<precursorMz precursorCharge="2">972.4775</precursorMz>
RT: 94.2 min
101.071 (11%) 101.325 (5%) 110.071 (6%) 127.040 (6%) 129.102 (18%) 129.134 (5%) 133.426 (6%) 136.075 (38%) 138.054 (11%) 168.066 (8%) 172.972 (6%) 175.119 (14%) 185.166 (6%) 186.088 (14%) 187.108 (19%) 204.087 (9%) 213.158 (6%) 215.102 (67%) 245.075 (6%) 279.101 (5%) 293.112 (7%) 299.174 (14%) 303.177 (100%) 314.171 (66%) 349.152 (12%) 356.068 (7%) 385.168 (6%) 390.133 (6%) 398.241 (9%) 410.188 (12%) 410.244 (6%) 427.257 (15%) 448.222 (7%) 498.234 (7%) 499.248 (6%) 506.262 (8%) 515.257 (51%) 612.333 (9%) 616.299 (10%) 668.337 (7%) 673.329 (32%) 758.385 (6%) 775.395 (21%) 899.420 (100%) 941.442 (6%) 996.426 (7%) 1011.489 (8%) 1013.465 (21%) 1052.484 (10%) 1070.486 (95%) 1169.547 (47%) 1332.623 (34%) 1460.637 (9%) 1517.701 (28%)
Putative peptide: none found
Neutral mass: 1942.940 Da

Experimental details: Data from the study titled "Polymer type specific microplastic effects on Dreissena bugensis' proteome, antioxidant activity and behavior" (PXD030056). The sample derives from Dreissena rostriformis bugensis. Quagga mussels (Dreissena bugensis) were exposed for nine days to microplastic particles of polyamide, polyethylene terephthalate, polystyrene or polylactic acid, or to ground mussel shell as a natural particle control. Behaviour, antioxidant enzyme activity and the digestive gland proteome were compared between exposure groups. Sample details: material: digestive gland. Proteins were proteolysed with trypsin. Instrument: Q Exactive HF-X.